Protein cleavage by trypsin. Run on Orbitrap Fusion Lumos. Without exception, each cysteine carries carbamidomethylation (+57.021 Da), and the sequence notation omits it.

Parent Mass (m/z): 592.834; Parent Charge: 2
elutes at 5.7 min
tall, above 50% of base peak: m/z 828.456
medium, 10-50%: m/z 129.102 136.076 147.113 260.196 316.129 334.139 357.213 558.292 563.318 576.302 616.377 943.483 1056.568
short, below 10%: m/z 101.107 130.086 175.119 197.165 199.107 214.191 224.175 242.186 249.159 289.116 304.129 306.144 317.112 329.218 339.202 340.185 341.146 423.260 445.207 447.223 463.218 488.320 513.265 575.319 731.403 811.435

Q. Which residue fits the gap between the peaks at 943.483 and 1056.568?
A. That is a gap of 113.085, so it matches leucine or isoleucine (L/I) (residue mass 113.084).

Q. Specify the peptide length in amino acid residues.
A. The peptide has 10 residues.

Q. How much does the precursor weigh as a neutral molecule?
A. 1183.653 Da = 2 × (m/z − 1.00728).

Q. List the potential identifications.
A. KIDPDQTVIR
Confidence in the match: confident
Other possibilities: none close

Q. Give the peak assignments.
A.
- 828.46: y7
- 943.48: y8
- 616.38: y5
- 357.21: b3
- 1056.57: y9
- 175.12: y1
- 242.19: b2
- 731.40: y6
- 101.11: a1
- 329.22: a3
- 340.19: b3-17
- 341.15: int. PDQ
- 488.32: y4
- 224.18: b2-18
- 214.19: a2
- 339.20: b3-18
- 811.44: y7-17

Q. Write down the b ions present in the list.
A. b2 and b3.

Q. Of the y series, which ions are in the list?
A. y1, y4, y5, y6, y7, y8 and y9.

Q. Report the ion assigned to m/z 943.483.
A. The peak at m/z 943.483 is assigned to y8, which represents the last 8 residues (DPDQTVIR), charge 1+.

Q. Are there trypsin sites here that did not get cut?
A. missed=1; after K1.